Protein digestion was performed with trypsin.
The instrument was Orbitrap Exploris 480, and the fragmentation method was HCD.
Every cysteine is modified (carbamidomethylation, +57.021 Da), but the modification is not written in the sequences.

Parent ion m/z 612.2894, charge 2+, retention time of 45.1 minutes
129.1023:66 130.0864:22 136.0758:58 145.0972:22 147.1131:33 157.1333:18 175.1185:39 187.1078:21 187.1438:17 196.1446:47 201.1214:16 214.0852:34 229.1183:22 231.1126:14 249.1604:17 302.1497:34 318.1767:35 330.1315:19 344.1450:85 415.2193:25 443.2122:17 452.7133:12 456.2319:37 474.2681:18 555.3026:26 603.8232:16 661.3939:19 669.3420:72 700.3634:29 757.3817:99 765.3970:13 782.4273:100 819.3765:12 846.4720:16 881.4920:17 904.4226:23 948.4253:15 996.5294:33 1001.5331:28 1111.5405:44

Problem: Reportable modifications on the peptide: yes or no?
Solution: Yes, oxidation on M4.

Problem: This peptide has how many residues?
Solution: Residue count: 12.

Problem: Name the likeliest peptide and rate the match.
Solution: ATFM[Oxidation]GPEGVGNK
Confidence: 99%
Runners-up: n/a

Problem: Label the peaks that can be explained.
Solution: 147.1131 y1; 318.1767 y3; 474.2681 y5; 700.3634 y7; 757.3817 y8; 904.4226 y9; 452.7133 y9^2+; 129.1023 y1-18; 130.0864 y1-17; 302.1497 b3-18; 145.0972 a2